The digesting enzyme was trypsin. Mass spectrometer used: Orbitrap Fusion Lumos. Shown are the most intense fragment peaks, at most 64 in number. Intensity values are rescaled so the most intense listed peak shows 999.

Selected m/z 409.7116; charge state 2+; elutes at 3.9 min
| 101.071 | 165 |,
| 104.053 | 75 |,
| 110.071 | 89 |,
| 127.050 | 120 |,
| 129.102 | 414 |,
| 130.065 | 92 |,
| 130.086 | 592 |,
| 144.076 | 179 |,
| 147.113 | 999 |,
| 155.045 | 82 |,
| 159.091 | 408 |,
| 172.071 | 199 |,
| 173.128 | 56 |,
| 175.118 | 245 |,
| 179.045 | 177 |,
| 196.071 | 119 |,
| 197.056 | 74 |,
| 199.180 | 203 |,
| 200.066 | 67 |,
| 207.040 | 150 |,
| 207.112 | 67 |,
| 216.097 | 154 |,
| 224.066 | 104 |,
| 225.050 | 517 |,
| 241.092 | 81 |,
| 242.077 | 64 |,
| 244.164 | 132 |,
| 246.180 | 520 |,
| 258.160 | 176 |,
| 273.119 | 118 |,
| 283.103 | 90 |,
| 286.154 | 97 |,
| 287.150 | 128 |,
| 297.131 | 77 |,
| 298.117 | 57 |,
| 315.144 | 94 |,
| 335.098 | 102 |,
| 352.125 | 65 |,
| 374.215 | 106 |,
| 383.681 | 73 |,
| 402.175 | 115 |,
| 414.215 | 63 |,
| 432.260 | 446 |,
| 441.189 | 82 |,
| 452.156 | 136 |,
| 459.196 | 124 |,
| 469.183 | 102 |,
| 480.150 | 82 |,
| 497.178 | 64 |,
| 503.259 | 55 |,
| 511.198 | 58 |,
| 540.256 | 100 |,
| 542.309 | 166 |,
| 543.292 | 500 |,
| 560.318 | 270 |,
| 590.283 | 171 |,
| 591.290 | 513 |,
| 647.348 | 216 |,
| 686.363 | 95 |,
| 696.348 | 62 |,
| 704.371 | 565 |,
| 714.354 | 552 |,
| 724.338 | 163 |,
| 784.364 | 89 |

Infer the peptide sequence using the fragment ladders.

The 2+ precursor ion, m/z 409.7116, has neutral mass 817.409 Da.

Take water plus a proton (19.018) as the start and read the y series from the C-terminus:
y1 147.113: +128.095 = K
y2 246.180: +99.067 = V
y3 432.260: +186.080 = W
y4 560.318: +128.058 = Q
y5 647.348: +87.030 = S
y6 704.371: +57.023 = G
Last y ion to MH+: 114.04 = N

Matched peptide: NGSQWVK. Calculated mass: 817.408 Da.

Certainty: firm
Ion assignments: 147.113 y_1; 130.086 y_1-17; 704.371 y_6; 246.180 y_2; 543.292 y_4-17; 432.260 y_3; 129.102 y_1-18; 159.091 Imm-W; 560.318 y_4; 647.348 y_5; 172.071 b_2; 144.076 a_2; 258.160 int WV-28; 542.309 y_4-18; 101.071 Imm-Q; 216.097 int SQ; 287.150 int QW-28; 459.196 int GSQW; 273.119 int GSQ; 402.175 int SQW; 286.154 int WV; 686.363 y_6-18; 315.144 int QW; 155.045 b_2-17; 241.092 b_3-18; 242.077 b_3-17; 414.215 int QWV